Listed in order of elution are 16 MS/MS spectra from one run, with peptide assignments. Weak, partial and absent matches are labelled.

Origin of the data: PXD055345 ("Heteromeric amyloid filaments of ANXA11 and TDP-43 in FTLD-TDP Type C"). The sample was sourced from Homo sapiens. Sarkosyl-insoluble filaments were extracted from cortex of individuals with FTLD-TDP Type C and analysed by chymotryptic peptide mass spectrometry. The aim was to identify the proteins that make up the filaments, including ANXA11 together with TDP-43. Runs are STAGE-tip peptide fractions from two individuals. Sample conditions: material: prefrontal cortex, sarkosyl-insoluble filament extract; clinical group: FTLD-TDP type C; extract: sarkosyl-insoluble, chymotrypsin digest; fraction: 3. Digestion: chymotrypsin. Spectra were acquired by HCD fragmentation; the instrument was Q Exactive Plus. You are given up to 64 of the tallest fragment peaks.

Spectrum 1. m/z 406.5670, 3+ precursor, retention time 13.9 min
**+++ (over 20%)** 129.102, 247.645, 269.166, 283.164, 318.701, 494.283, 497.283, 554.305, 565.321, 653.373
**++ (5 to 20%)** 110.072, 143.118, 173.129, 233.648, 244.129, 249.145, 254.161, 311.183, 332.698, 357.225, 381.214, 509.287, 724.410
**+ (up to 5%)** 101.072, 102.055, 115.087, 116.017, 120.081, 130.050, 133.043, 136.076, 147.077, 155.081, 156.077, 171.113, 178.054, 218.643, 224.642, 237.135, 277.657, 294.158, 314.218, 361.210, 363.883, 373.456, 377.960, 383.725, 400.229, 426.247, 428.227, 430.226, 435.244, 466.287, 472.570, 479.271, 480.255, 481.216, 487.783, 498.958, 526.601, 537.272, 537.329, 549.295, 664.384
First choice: SLRHAVGPRPQ
Certainty: 99%
Could also be: -
Precursor mass error: +0.2 ppm | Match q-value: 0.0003 | Source protein: Protein kinase C epsilon type (PRKCE, Q02156) | Taxon: Homo sapiens
Peak identities: y1 147.077, y2 244.129, y3 400.229, y4 497.283, y4++ 249.145, y5 554.305, y5++ 277.657, y6 653.373, y7 724.410, y9++ 509.287, b3 357.225, b4 494.283, b4++ 247.645, b5 565.321, b5++ 283.164, b6 664.384, b6++ 332.698, b7++ 361.210, b9++ 487.783, y1-NH3 130.050, y4-NH3 480.255, b9-NH3++ 479.271, a2 173.129, a4 466.287, a5 537.329, internal-AV-CO 143.118, internal-GP 155.081, internal-AV 171.113, internal-PR 254.161, internal-GPR 311.183, immonium Q 101.072, immonium H 110.072

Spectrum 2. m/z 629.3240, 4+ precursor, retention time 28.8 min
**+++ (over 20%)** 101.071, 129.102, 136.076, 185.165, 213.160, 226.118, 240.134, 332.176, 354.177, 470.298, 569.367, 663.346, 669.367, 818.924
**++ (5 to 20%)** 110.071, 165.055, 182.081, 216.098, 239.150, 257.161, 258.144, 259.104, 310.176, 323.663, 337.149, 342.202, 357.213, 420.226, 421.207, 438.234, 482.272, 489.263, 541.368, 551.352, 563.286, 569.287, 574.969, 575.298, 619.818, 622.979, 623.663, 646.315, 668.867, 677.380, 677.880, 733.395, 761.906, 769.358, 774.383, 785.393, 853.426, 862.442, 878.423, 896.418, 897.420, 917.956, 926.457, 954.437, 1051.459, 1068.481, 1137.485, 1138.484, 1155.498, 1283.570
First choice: VLEKVPAGNRASN(deam)QGNSQPQQKY
Certainty: 55%
Could also be: VLEKVPAGNRASNQ(deam)GNSQPQQKY, probability 15%; VLEKVPAGN(deam)RASNQGNSQPQQKY, probability 15%
Positional isomers that this scan does not fully resolve.
Source protein: Rap guanine nucleotide exchange factor 4 (RAPGEF4, Q8WZA2) | Taxon: Homo sapiens
Peak identities under the best match: y1 182.081, y2 310.176, y3 438.234, y5 663.346, y5++ 332.176, b2 213.160, b3 342.202, b4 470.298, b5 569.367, b13++ 669.367, b14++ 733.395, b14+++ 489.263, b15++ 761.906, b16++ 818.924, b17++ 862.442, b17+++ 575.298, b18++ 926.457, y3-H2O 420.226, y3-NH3 421.207, y5-NH3 646.315, y5-NH3++ 323.663, y6-NH3 774.383, b5-H2O 551.352, b17-H2O++ 853.426, b18-NH3++ 917.956, a2 185.165, a5 541.368, internal-SQ 216.098, internal-QP 226.118, internal-EK-H2O 240.134, internal-QK 257.161, internal-EK 258.144, internal-GNS 259.104, internal-QPQ 354.177, internal-EKV 357.213, internal-PQQK 482.272, immonium Q 101.071, immonium Y 136.076

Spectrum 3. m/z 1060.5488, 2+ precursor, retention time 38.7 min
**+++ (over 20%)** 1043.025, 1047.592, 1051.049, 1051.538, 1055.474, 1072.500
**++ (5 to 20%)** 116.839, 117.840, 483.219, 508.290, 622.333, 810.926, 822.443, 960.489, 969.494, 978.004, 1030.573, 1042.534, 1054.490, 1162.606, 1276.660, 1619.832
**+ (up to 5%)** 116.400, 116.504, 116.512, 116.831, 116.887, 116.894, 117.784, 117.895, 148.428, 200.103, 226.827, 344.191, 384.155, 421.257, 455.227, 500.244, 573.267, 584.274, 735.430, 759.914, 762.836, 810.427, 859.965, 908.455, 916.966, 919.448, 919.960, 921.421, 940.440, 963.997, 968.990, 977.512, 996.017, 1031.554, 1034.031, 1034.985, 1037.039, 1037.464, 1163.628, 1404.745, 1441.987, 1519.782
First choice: QASNVTNKNDPKSINSRVF isolated at M+1
Certainty: 99%
Could also be: -
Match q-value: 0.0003 | Source protein: RNA-binding protein Raly (RALY, Q9UKM9) | Taxon: Homo sapiens
Peak identities: y3 421.257, y4 508.290, y5 622.333, y7 822.443, y9 1047.592, y10 1162.606, y11 1276.660, y12 1404.745, y13++ 759.914, y14 1619.832, y14++ 810.427, y15++ 859.965, y17++ 960.489, y18++ 996.017, b2 200.103, b5 500.244, b10 1072.500, b18++ 977.512, y9-NH3 1030.573, y16-NH3++ 908.455, b4-NH3 384.155, b5-NH3 483.219, b6-NH3 584.274, b9-NH3 940.440, b10-H2O 1054.490, b10-NH3 1055.474, b17-NH3++ 919.448, b18-NH3++ 968.990, precursor-H2O++ 1051.049, precursor-NH3++ 1051.538, internal-TNK 344.191, internal-KNDP 455.227, y14++ 13C 810.926, b18-NH3++ 13C 969.494

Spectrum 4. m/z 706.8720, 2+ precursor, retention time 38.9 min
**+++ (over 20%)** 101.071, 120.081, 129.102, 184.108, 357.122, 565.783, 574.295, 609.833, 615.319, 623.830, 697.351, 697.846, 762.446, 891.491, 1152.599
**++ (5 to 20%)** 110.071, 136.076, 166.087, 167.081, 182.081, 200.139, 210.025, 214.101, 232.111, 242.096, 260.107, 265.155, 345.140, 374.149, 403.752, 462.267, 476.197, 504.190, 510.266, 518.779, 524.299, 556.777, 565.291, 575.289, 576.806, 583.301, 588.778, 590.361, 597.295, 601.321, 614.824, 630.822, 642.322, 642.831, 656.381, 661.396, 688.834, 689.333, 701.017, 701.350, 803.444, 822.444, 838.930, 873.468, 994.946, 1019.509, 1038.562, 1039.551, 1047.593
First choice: KDRQKFSEQVF isolated at M+1
Certainty: 99%
Could also be: -
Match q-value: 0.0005 | Source protein: Flotillin-1 (FLOT1, O75955) | Taxon: Homo sapiens
Peak identities: y1 166.087, y2 265.155, y10++ 642.322, b5 656.381, b6 803.444, b8 1019.509, b8++ 510.266, b9++ 574.295, b10++ 623.830, b7-NH3 873.468, b9-H2O++ 565.291, b9-NH3++ 565.783, b10-H2O++ 614.824, b10-NH3++ 615.319, precursor-NH3++ 697.846, internal-SEQ 345.140, immonium Q 101.071, immonium F 120.081

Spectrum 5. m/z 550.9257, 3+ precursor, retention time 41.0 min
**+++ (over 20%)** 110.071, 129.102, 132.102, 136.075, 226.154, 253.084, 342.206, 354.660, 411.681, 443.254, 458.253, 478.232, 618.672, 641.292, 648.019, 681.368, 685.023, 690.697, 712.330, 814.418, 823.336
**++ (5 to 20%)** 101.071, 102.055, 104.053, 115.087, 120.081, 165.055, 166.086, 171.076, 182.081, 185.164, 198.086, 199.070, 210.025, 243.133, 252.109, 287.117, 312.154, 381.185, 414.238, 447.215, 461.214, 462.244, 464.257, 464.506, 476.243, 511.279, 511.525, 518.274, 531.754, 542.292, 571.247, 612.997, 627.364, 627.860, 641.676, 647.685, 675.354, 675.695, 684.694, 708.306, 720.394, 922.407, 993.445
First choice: QSIMEHNVAYPKSM(ox)
Certainty: 90%
Could also be: -
Precursor mass error: +0.7 ppm | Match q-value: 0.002 | Source protein: Protein kinase C beta type (PRKCB, P05771) | Taxon: Homo sapiens
Peak identities: y2 253.084, y4 478.232, y5 641.292, y6 712.330, y9++ 531.754, b2-H2O 198.086, b2-NH3 199.070, b3-NH3 312.154, b5-H2O 571.247, b6-H2O 708.306, b6-H2O++ 354.660, b7-NH3 823.336, b7-H2O++ 411.681, b8-NH3 922.407, b9-NH3 993.445, a1 101.071, immonium E 102.055, immonium M 104.053, immonium H 110.071, immonium Y 136.075

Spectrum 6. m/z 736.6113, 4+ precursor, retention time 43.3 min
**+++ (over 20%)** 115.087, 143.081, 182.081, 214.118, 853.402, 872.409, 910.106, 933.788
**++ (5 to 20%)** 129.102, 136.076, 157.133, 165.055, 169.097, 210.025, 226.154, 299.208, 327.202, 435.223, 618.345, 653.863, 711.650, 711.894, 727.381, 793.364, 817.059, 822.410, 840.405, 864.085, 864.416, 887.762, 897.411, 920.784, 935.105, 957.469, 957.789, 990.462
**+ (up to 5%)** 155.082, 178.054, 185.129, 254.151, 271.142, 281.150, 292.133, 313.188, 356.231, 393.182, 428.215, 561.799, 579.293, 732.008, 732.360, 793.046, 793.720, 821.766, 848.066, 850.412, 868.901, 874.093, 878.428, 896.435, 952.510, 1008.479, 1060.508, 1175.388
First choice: AAALGPAGERAGSRPQSPSGDADARGDAAVY isolated at M+2
Certainty: 90%
Could also be: -
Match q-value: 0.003 | Source protein: Kelch repeat and BTB domain-containing protein 11 (KBTBD11, O94819) | Taxon: Homo sapiens
Peak identities: y1 182.081, y2 281.150, y8 822.410, y10 1008.479, y26+++ 853.402, y27+++ 872.409, y28+++ 910.106, y29+++ 933.788, y30+++ 957.469, b2 143.081, b3 214.118, b4 327.202, b23++ 1060.508, b27+++ 840.405, b28+++ 864.085, b29+++ 887.762, b30+++ 920.784, y10-H2O 990.462, a2 115.087, a4 299.208, internal-GP 155.082, internal-AL-CO 157.133, internal-PA 169.097, internal-AL 185.129, internal-AALG 313.188, immonium Y 136.076, b28+++ 13C 864.416

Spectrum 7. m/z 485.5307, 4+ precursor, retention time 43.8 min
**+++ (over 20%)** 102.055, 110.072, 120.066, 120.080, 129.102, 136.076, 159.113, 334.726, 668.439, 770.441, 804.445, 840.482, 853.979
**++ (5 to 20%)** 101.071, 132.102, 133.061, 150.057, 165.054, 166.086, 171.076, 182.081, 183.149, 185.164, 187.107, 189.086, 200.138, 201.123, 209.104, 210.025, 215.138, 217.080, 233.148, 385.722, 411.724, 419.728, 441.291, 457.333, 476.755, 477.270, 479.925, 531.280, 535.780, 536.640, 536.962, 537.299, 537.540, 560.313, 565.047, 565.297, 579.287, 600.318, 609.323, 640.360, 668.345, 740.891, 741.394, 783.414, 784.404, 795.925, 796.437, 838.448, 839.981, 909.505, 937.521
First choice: KVAKEVDPQGQRTIGVIT
Certainty: 90%
Could also be: -
Precursor mass error: +2.0 ppm | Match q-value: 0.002 | Source protein: Dynamin-1 (DNM1, Q05193) | Taxon: Homo sapiens
Peak identities: y1 120.066, y2 233.148, b7 770.441, b7++ 385.722, b13+++ 479.925, b15++ 804.445, b15+++ 536.640, b16++ 853.979, y1-H2O 102.055, y2-H2O 215.138, b15-NH3++ 795.925, internal-PQGQRT 668.345, immonium Q 101.071

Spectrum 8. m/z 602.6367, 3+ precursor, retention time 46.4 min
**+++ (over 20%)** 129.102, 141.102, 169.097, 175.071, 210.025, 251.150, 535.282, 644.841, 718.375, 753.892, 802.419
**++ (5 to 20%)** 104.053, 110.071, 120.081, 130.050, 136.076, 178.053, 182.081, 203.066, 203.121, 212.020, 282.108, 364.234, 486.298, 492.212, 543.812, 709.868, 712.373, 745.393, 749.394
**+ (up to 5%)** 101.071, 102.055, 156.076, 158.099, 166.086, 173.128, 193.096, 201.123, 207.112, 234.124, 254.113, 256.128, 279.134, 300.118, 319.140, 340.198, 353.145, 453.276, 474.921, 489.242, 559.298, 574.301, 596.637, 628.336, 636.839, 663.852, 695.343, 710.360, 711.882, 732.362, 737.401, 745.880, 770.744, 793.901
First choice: DSPAFSN(deam)DVIRKRHY
Certainty: 98%
Could also be: -
Precursor mass error: +1.5 ppm | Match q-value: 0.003 | Source protein: IQ motif and SEC7 domain-containing protein 1 (IQSEC1, Q6DN90) | Taxon: Homo sapiens
Peak identities: y1 182.081, y2 319.140, y7++ 486.298, y8++ 543.812, y10++ 644.841, y11++ 718.375, y12++ 753.892, y13++ 802.419, y13+++ 535.282, b2 203.066, b3 300.118, y11-NH3++ 709.868, y13-NH3++ 793.901, b3-H2O 282.108, b4-H2O 353.145, a2 175.071, precursor-H2O+++ 596.637, internal-PA-CO 141.102, internal-PA 169.097, internal-SPA 256.128, immonium H 110.071, immonium F 120.081, immonium Y 136.076

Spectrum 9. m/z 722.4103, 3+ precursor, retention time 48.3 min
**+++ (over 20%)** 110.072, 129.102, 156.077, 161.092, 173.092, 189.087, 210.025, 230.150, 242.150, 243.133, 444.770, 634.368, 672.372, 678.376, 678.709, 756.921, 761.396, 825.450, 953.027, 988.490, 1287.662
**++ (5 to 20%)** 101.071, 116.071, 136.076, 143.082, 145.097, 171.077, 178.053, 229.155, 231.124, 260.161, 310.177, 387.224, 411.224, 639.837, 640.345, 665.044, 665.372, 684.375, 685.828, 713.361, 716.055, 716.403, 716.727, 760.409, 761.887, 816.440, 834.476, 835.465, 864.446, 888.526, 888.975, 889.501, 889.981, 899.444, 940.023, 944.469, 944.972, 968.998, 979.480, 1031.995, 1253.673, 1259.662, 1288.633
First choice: TAITKHPDEKRLEGLSKQL isolated at M+1
Certainty: 99%
Could also be: -
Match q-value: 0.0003 | Source protein: Ceramide synthase 6 (CERS6, Q6ZMG9) | Taxon: Homo sapiens
Peak identities: y2 260.161, y13++ 756.921, y14++ 825.450, y15++ 889.501, y16++ 940.023, b2 173.092, b4 387.224, b8 864.446, b13++ 760.409, b16++ 888.975, b17++ 953.027, y2-H2O 242.150, y2-NH3 243.133, y14-H2O++ 816.440, b6-H2O 634.368, a2 145.097, precursor-NH3+++ 716.403, immonium Q 101.071, immonium H 110.072

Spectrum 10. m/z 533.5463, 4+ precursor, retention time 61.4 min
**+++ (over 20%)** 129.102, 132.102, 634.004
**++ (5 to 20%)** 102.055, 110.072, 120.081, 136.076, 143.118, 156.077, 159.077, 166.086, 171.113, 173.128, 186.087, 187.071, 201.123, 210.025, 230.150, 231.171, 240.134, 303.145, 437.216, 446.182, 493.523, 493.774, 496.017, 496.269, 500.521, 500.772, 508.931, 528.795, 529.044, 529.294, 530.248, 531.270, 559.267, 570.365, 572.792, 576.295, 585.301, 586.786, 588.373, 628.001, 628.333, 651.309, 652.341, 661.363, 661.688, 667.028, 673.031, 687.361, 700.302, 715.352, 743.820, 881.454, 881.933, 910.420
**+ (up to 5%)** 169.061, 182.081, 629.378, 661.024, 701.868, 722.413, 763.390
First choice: ERC(cam)LKGEGEIEKLQTKVL isolated at M+1
Certainty: 99%
Could also be: -
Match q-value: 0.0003 | Source protein: Early endosome antigen 1 (EEA1, Q15075) | Taxon: Homo sapiens
Peak identities: y1 132.102, y2 231.171, y5 588.373, y11++ 629.378, y13++ 722.413, b3 446.182, b4 559.267, b5 687.361, b7++ 437.216, b9++ 530.248, b10++ 586.786, b11++ 651.309, b12++ 715.352, b16+++ 634.004, b17+++ 667.028, y5-H2O 570.365, b13-NH3++ 763.390, a1 102.055, a4 531.270, precursor-H2O++++ 528.795, precursor-NH3++++ 529.044, precursor-NH3++++ 13C 529.294

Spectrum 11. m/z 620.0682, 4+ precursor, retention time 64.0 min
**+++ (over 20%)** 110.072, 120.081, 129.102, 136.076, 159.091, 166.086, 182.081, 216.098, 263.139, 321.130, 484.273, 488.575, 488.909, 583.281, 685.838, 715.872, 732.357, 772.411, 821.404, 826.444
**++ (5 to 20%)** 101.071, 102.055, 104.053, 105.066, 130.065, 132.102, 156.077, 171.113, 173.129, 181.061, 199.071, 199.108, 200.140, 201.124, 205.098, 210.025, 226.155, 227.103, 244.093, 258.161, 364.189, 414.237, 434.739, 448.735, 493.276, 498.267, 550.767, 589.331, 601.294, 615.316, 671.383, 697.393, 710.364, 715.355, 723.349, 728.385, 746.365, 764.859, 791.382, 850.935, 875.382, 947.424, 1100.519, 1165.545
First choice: ENVKEKWVPEITHHC(cam)PKTPF isolated at M+1
Certainty: 90%
Could also be: -
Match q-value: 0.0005 | Source protein: Cell division control protein 42 homolog (CDC42, P60953) | Taxon: Homo sapiens
Peak identities: y1 166.086, y2 263.139, y3 364.189, y5 589.331, y12++ 732.357, y12+++ 488.575, b2 244.093, b6 728.385, y12-H2O++ 723.349, b7-H2O++ 448.735, b8-H2O++ 498.267, a1 102.055, a2 216.098, precursor-H2O++++ 615.316, internal-PEITHH 715.355, immonium H 110.072, immonium F 120.081, immonium W 159.091, y12+++ 13C 488.909

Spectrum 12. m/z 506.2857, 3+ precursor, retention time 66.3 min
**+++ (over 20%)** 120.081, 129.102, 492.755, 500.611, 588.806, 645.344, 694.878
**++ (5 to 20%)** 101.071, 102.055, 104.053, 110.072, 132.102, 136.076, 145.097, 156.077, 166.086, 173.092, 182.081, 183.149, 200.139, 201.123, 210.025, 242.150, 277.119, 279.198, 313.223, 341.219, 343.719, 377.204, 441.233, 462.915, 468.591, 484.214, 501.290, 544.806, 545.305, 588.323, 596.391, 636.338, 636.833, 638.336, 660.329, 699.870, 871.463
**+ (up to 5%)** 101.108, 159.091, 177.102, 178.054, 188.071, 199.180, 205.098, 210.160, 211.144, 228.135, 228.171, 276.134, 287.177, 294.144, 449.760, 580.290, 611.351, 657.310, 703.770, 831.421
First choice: KVNSSLSDELRRL
Certainty: 99%
Could also be: -
Precursor mass error: -1.1 ppm | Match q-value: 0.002 | Source protein: ARF GTPase-activating protein GIT1 (GIT1, Q9Y2X7) | Taxon: Homo sapiens
Peak identities: y1 132.102, y4++ 279.198, y5++ 343.719, y8++ 501.290, y9++ 544.806, y10++ 588.323, y11++ 645.344, y12++ 694.878, b2 228.171, b8 831.421, y7-NH3 871.463, y11-H2O++ 636.338, y11-NH3++ 636.833, b2-H2O 210.160, b2-NH3 211.144, b6-H2O 611.351, a1 101.108, precursor-NH3+++ 500.611, immonium E 102.055, y9++ 13C 545.305

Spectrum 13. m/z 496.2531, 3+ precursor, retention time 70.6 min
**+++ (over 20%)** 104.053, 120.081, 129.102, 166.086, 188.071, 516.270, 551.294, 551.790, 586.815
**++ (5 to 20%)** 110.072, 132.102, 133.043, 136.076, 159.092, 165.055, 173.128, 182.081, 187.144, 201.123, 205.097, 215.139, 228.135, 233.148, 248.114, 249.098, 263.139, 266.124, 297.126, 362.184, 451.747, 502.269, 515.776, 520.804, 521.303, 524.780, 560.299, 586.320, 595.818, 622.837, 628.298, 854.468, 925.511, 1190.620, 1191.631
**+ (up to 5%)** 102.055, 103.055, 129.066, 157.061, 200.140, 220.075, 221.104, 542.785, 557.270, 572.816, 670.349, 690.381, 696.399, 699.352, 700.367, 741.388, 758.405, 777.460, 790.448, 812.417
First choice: QHLIAREAEAAMF
Certainty: 90%
Could also be: -
Precursor mass error: -1.6 ppm | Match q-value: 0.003 | Source protein: Isoform M1 of Pyruvate kinase PKM (PKM, P14618-2) | Taxon: Homo sapiens
Peak identities: y1 166.086, y2 297.126, b2 266.124, b9++ 524.780, b10++ 560.299, b11 1190.620, b11++ 595.818, b2-H2O 248.114, b2-NH3 249.098, b3-NH3 362.184, b8-NH3++ 451.747, b9-H2O++ 515.776, b9-NH3++ 516.270, b10-H2O++ 551.294, b10-NH3++ 551.790, b11-H2O++ 586.815, immonium E 102.055, immonium M 104.053, immonium H 110.072, immonium F 120.081, b11 13C 1191.631

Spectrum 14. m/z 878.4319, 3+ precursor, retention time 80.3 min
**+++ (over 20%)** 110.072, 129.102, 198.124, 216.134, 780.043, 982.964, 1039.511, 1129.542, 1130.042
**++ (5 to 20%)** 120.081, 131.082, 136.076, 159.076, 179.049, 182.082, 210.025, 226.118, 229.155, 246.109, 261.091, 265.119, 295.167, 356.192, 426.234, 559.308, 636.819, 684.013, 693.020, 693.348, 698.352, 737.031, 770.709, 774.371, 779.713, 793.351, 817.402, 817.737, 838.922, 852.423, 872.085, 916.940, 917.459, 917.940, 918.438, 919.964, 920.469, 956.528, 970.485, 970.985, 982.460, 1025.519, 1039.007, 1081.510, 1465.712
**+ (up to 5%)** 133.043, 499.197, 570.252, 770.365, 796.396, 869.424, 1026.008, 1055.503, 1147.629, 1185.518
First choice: SASKPTGGLPETAREQLDTHMELY isolated at M+2
Certainty: 90%
Could also be: -
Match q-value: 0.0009 | Source protein: Microtubule-actin cross-linking factor 1, isoforms 6/7 (MACF1, O94854) | Taxon: Homo sapiens
Peak identities: y1 182.082, y2 295.167, y6 793.351, y15++ 916.940, y20++ 1129.542, b2 159.076, b3 246.109, b11 1025.519, b18++ 919.964, b19++ 970.485, b20++ 1039.007, b4-H2O 356.192, b15-NH3 1465.712, a2 131.082, precursor-NH3+++ 872.085, immonium H 110.072, immonium Y 136.076, b18++ 13C 920.469, b19++ 13C 970.985, b20++ 13C 1039.511, y20++ 13C 1130.042

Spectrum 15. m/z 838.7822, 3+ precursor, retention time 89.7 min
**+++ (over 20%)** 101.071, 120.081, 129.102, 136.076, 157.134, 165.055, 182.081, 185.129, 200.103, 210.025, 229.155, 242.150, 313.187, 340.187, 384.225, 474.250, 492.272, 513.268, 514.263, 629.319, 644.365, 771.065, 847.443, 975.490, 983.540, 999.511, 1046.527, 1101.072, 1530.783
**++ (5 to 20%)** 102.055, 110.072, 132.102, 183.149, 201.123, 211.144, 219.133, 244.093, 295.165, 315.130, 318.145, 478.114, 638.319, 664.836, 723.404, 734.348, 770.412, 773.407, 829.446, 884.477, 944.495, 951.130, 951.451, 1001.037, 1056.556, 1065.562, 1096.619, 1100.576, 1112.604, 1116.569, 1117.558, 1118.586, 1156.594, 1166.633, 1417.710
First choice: YREVGELQAQTAALPLEPASKEL isolated at M+1
Certainty: 90%
Could also be: -
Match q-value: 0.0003 | Source protein: Spectrin beta chain, non-erythrocytic 4 (SPTBN4, Q9H254) | Taxon: Homo sapiens
Peak identities: y1 132.102, y6 644.365, y7 773.407, y9 983.540, y9++ 492.272, y10 1096.619, b6 734.348, b7 847.443, b8 975.490, b9 1046.527, b11++ 638.319, b13 1417.710, b14 1530.783, y22-H2O++ 1166.633, b10-H2O 1156.594, b11-H2O++ 629.319, b12-H2O++ 664.836, b21-NH3++ 1118.586, internal-LQA 313.187, internal-PLE 340.187, internal-PASK 384.225, internal-PASKE 513.268, immonium Q 101.071, immonium E 102.055, immonium Y 136.076

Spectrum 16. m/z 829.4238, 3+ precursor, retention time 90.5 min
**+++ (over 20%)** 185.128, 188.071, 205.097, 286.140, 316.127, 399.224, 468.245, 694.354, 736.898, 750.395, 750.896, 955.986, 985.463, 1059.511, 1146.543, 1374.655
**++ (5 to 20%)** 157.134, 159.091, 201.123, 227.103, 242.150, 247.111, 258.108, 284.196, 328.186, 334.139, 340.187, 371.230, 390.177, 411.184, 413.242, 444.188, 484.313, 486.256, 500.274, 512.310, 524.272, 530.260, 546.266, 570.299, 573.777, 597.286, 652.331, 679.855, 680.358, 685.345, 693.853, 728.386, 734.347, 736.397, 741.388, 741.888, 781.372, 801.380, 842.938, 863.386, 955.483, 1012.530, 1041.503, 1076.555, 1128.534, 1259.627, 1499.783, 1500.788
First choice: QGRVEGSSKESAGLIPSPELQEW isolated at M+2
Certainty: 80%
Could also be: Q(deam)GRVEGSSKESAGLIPSPELQEW isolated at M+1, probability 10%
The extra dalton could be deamidation or an isotope peak.
Source protein: 55 kDa erythrocyte membrane protein (MPP1, Q00013) | Taxon: Homo sapiens
Peak identities under the best match: y1 205.097, y2 334.139, y8 985.463, b5 570.299, b8 801.380, b14++ 693.853, b15 1499.783, b15++ 750.395, b19++ 955.483, y2-H2O 316.127, y3-H2O 444.188, b10-NH3 1041.503, b11-NH3 1128.534, b14-NH3++ 685.345, b15-H2O++ 741.388, b15-NH3++ 741.888, internal-AGL 242.150, internal-GLI 284.196, internal-VEG 286.140, internal-PEL 340.187, internal-PSPE 411.184, internal-PELQ 468.245, internal-PSPEL 524.272, internal-PELQE 597.286, internal-PSPELQ 652.331, immonium W 159.091, b14++ 13C 694.354, b15++ 13C 750.896, b19++ 13C 955.986, b15 13C 1500.788